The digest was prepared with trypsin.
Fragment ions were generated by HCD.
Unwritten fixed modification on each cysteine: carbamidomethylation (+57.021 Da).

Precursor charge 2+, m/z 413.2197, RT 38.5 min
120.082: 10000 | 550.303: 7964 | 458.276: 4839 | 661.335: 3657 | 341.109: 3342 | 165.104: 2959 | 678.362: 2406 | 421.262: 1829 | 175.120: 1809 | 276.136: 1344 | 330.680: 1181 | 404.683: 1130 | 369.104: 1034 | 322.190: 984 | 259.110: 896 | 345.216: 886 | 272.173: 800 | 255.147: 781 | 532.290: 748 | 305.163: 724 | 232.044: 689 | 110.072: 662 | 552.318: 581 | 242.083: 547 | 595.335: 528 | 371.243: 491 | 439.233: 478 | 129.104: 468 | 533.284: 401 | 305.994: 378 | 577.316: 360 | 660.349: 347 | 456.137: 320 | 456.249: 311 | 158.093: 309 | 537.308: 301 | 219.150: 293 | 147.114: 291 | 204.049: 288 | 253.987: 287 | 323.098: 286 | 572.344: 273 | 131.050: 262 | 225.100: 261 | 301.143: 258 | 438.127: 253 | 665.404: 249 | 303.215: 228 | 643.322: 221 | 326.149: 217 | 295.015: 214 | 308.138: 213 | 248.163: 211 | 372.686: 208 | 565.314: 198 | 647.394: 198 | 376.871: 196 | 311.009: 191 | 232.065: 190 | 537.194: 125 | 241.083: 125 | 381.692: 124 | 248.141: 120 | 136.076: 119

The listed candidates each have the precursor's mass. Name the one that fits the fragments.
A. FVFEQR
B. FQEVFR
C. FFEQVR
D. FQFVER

FQEVFR, choice B. Per candidate, the matched b and y ions number 2 for A, 6 for B, 2 for C and 4 for D.

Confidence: near certain
Peak labels: 175.120 is y1+; 322.190 is y2+; 421.262 is y3+; 550.303 is y4+; 678.362 is y5+; 276.136 is b2+; 158.093 is y1-NH3+; 305.163 is y2-NH3+; 532.290 is y4-H2O+; 660.349 is y5-H2O+; 661.335 is y5-NH3+; 330.680 is y5-H2O++; 259.110 is b2-NH3+; 248.141 is a2+; 120.082 is imm(F)